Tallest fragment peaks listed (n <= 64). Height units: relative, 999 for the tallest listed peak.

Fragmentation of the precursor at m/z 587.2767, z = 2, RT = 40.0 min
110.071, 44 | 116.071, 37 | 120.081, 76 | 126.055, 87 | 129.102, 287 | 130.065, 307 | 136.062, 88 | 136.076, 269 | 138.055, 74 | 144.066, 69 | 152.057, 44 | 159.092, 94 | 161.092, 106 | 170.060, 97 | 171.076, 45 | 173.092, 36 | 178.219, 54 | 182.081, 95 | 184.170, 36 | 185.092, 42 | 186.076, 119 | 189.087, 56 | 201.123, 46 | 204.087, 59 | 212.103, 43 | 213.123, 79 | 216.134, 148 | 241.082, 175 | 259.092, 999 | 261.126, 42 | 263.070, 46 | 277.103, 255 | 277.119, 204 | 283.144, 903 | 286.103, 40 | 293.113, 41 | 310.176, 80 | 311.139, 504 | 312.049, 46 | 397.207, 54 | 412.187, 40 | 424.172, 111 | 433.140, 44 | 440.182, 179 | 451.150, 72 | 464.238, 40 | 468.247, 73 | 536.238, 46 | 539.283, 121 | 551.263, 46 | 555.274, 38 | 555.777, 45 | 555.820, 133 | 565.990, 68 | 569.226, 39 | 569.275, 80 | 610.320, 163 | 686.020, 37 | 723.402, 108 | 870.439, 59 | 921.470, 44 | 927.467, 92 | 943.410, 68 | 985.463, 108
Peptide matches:
1. TSDM[Oxidation]LAAASKY - 0.99
Elemental formula: C49H80N12O19S
Bonds covered: 9 of 10
Organism: Homo sapiens
Residues whose order the peaks leave open: T1-S2
Peak annotations:
110.071, 44 "none" | 116.071, 37 "none" | 120.081, 76 "none" | 126.055, 87 "none" | 129.102, 287 "none" | 130.065, 307 "none" | 136.062, 88 "none" | 136.076, 269 "imm Y" | 138.055, 74 "none" | 144.066, 69 "none" | 152.057, 44 "none" | 159.092, 94 "none" | 161.092, 106 "a2" | 170.060, 97 "none" | 171.076, 45 "b2-H2O" | 173.092, 36 "none" | 178.219, 54 "none" | 182.081, 95 "y1" | 184.170, 36 "none" | 185.092, 42 "none" | 186.076, 119 "none" | 189.087, 56 "b2" | 201.123, 46 "none" | 204.087, 59 "none" | 212.103, 43 "none" | 213.123, 79 "none" | 216.134, 148 "none" | 241.082, 175 "none" | 259.092, 999 "none" | 261.126, 42 "none" | 263.070, 46 "none" | 277.103, 255 "none" | 277.119, 204 "none" | 283.144, 903 "none" | 286.103, 40 "b3-H2O" | 293.113, 41 "none" | 310.176, 80 "y2" | 311.139, 504 "none" | 312.049, 46 "none" | 397.207, 54 "y3" | 412.187, 40 "none" | 424.172, 111 "none" | 433.140, 44 "b4-H2O" | 440.182, 179 "none" | 451.150, 72 "b4" | 464.238, 40 "none" | 468.247, 73 "y4" | 536.238, 46 "none" | 539.283, 121 "y5" | 551.263, 46 "none" | 555.274, 38 "parent-CH4SO++" | 555.777, 45 "parent-CH4SO++ isotope" | 555.820, 133 "none" | 565.990, 68 "none" | 569.226, 39 "none" | 569.275, 80 "none" | 610.320, 163 "y6" | 686.020, 37 "none" | 723.402, 108 "y7" | 870.439, 59 "y8" | 921.470, 44 "y9-CH4SO" | 927.467, 92 "none" | 943.410, 68 "none" | 985.463, 108 "y9"

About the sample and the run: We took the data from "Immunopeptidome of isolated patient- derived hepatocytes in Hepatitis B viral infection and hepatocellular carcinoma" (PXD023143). The sample analysed here came from Homo sapiens. The sample: extract: HLA-I bound peptides (immunoprecipitation). Peptides analyzed as is, no protease digest. Spectra were recorded on Orbitrap Fusion Lumos using HCD fragmentation.